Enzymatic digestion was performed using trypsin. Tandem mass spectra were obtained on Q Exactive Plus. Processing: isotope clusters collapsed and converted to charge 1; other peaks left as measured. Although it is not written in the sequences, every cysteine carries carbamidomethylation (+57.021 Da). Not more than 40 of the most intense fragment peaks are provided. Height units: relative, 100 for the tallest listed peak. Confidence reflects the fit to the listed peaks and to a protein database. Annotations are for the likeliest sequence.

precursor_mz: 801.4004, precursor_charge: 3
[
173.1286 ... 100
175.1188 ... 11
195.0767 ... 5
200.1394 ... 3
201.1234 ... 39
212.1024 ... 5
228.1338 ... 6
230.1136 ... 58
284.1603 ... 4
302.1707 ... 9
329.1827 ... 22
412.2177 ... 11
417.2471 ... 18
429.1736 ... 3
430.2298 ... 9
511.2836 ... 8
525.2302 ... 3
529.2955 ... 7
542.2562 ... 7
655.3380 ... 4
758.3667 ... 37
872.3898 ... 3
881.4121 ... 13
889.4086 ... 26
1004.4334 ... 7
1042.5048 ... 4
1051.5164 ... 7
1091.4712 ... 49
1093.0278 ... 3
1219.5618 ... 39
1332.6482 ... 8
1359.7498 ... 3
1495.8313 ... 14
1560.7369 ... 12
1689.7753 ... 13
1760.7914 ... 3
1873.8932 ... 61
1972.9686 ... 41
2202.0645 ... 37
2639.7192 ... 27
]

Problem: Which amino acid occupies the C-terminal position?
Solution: Arginine (R).

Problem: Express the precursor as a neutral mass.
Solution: Using (m/z − 1.00728) × 3, the mass is 2401.179 Da.

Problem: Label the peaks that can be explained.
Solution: 175.12 is y1, 417.25 is y3, 758.37 is y6, 889.41 is y7, 1004.43 is y8, 1091.47 is y9, 1219.56 is y10, 1332.65 is y11, 1560.74 is y13, 1689.78 is y14, 1873.89 is y16, 1972.97 is y17, 2202.06 is y19, 201.12 is b2, 302.17 is b3, 430.23 is b4, 529.30 is b5, 872.39 is y7-NH3, 1042.50 is y18-NH3^2, 1093.03 is y19-NH3^2, 284.16 is b3-H2O, 412.22 is b4-H2O, 511.28 is b5-H2O, 173.13 is a2, 200.14 is int. QV-CO, 212.10 is int. TQ-H2O, 228.13 is int. QV, 230.11 is int. TQ, 329.18 is int. VTQ, 429.17 is int. AENN

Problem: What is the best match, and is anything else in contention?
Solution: TVTQVLAENNIKSDMPEDLER
Chance of being right: 0.99